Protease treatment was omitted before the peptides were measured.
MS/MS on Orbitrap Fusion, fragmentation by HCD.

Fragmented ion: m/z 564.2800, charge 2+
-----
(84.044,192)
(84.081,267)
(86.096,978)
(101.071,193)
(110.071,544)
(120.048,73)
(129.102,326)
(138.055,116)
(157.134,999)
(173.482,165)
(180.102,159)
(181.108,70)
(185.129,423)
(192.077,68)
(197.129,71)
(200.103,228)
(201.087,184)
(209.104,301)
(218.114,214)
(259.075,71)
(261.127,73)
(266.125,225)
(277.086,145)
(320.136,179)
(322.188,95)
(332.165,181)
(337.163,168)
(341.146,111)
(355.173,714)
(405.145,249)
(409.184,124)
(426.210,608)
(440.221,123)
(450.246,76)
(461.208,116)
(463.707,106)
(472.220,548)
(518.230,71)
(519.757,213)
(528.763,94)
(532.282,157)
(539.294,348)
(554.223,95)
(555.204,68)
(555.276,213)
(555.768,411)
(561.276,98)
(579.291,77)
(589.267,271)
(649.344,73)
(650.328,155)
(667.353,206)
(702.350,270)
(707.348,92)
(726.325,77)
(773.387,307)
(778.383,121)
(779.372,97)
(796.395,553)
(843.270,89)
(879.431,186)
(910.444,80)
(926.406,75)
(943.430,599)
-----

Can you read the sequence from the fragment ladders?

The 2+ precursor ion, m/z 564.2800, has neutral mass 1126.545 Da.

y series, read from the C-terminus, beginning at water plus a proton (19.018):
y2 218.114: +199.096 = tentatively A + Q, order unknown
y3 355.173: +137.059 = H
y4 426.210: +71.037 = A
y5 539.294: +113.084 = L/I
y6 667.353: +128.059 = Q
y7 796.395: +129.042 = E
y8 943.430: +147.035 = M(+15.99)
Delta (MH+ - last y): 184.12 = tentatively A + L/I, order unknown

From the N-terminus, the b series, with one proton (1.007) as its origin:
b2 185.129: +184.122 = tentatively A + L/I, order unknown
b3 332.165: +147.036 = M(+15.99)
b4 461.208: +129.043 = E
b5 589.267: +128.059 = Q
b6 702.350: +113.083 = L/I
b7 773.387: +71.037 = A
b8 910.444: +137.057 = H
Gap from the last b ion to MH+ - H2O: 199.10 = tentatively A + Q, order unknown

What the steps support is [184.122]M(ox)EQLAH[199.096]; they leave the rest open. Leu and Ile weigh the same, so both are written L.

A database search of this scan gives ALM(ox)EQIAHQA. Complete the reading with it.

AL weighs 184.121, for the gap of 184.122.
QA weighs 199.096, for the gap of 199.096.
Its calculated mass is 1126.544 Da, and the precursor gives 1126.545.

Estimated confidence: very strong, 99%
Labelled peaks: 218.114 = y(2) | 355.173 = y(3) | 426.210 = y(4) | 539.294 = y(5) | 667.353 = y(6) | 796.395 = y(7) | 943.430 = y(8) | 472.220 = y(8)^2+ | 528.763 = y(9)^2+ | 185.129 = b(2) | 332.165 = b(3) | 461.208 = b(4) | 589.267 = b(5) | 702.350 = b(6) | 773.387 = b(7) | 910.444 = b(8) | 519.757 = b(9)^2+ | 200.103 = y(2)-18 | 201.087 = y(2)-17 | 337.163 = y(3)-18 | 409.184 = y(4)-17 | 650.328 = y(6)-17 | 778.383 = y(7)-18 | 779.372 = y(7)-17 | 879.431 = y(8)-64 | 926.406 = y(8)-17 | 440.221 = y(8)-64^2+ | 463.707 = y(8)-17^2+ | 157.134 = a(2) | 532.282 = precursor-64^2+ | 555.276 = precursor-18^2+ | 555.768 = precursor-17^2+ | 181.108 = AH-28 internal | 209.104 = AH internal | 259.075 = M(ox)E-18 internal | 261.127 = LM(ox) internal | 266.125 = HQ internal | 277.086 = M(ox)E internal | 322.188 = IAH internal | 405.145 = M(ox)EQ internal | 450.246 = QIAH internal | 518.230 = LM(ox)EQ internal | 84.044 = Imm-E-18 | 86.096 = Imm-L/I | 101.071 = Imm-Q | 110.071 = Imm-H